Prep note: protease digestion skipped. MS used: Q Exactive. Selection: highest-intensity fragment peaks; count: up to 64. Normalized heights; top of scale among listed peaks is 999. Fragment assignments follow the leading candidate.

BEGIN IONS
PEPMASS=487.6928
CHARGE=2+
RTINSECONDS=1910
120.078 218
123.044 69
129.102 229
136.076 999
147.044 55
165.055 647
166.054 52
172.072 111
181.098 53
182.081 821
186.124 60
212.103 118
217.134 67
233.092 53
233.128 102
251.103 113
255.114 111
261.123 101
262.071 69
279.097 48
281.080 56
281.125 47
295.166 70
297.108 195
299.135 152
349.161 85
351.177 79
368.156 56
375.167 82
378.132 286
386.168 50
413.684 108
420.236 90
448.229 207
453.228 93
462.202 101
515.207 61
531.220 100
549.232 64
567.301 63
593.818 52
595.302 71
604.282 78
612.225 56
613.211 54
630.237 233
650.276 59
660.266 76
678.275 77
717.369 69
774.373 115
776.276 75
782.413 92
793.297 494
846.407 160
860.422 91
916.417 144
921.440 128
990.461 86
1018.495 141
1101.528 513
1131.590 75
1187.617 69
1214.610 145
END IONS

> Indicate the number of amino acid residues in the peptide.
Its length is 8 residues.

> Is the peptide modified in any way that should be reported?
The answer is no.

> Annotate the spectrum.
{"y1": 182.081, "y2": 297.108, "b2": 261.123, "b3": 375.167, "b4": 462.202, "b5": 549.232, "b6": 678.275, "b7": 793.297, "y2-18": 279.097, "b5-18": 531.220, "b6-18": 660.266, "b7-17": 776.276, "a2": 233.128, "a6": 650.276, "internal PNS-18": 281.125, "internal PNS": 299.135, "internal PNSS": 386.168, "internal PNSSE": 515.207, "internal PNSSED": 630.237, "immonium Y": 136.076}

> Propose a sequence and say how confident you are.
YPNSSEDY
Certainty: firm, 98%

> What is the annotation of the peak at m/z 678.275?
m/z 678.275 is labelled b6, which refers to the first 6 residues (YPNSSE), charge 1+.